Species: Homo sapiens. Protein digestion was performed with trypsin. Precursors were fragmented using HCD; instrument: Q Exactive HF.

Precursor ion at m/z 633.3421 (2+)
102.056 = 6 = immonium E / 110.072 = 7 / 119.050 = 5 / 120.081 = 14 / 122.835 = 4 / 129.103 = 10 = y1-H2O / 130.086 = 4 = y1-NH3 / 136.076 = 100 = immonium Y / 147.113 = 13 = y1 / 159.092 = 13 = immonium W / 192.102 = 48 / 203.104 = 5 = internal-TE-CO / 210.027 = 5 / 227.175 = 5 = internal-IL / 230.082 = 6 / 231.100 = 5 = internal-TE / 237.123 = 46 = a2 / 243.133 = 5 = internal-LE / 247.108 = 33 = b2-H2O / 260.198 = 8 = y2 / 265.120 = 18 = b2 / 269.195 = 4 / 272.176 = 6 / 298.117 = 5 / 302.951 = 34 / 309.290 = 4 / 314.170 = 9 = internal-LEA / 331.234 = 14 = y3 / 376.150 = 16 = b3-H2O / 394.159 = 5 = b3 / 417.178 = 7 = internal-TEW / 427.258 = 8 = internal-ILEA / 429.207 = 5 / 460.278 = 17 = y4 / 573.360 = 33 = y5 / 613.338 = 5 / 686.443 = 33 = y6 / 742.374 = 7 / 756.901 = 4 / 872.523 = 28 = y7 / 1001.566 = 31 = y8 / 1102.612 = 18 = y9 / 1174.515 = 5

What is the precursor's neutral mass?
By the relation M = (m/z − 1.00728) × 2, M is 1264.670 Da.

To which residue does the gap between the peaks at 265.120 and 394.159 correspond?
The separation is 129.039, consistent with glutamate (E) at residue mass 129.043.

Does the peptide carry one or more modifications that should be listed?
No, there is none to report.

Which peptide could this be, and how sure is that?
YTEWILEAIK
Probability: 99%